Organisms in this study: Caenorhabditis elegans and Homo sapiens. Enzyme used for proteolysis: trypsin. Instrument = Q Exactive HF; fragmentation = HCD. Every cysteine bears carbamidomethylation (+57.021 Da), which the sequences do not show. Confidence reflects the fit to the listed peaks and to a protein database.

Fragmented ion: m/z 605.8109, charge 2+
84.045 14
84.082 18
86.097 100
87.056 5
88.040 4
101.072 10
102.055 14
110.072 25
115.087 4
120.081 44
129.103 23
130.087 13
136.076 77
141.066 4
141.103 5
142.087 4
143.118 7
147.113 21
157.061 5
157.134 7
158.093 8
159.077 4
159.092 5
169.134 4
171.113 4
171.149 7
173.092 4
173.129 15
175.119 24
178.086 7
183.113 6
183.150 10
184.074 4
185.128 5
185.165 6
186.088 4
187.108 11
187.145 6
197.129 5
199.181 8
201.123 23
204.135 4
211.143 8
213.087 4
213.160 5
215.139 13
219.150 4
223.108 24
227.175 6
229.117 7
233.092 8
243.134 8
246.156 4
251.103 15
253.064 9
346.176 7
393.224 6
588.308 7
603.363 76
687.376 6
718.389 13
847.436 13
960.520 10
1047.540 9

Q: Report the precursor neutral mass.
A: (m/z − 1.00728) × 2 = 1209.607 Da.

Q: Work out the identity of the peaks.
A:
  175.119 y1
  246.156 y2
  393.224 y3
  603.363 y5
  718.389 y6
  847.436 y7
  960.520 y8
  1047.540 y9
  251.103 b2
  158.093 y1-NH3
  233.092 b2-H2O
  346.176 b3-H2O
  223.108 a2
  173.129 int SL-CO
  183.113 int SL-H2O
  183.150 int PI-CO
  201.123 int SL
  211.143 int PI
  213.087 int DP
  215.139 int LE-CO
  243.134 int LE
  84.045 E-H2O immonium
  86.097 L/I immonium
  88.040 D immonium
  102.055 E immonium
  120.081 F immonium
  136.076 Y immonium

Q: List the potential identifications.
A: YSLEDPIFAR
Estimated confidence: 0.99

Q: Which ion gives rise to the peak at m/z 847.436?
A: The signal at m/z 847.436 corresponds to y7, namely the last 7 residues (EDPIFAR), charge 1+.

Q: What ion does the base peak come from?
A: The signal at m/z 86.097 corresponds to L/I immonium, namely the immonium ion of leucine or isoleucine.

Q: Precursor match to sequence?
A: Computed m/z 605.8088, giving +3.5 ppm error.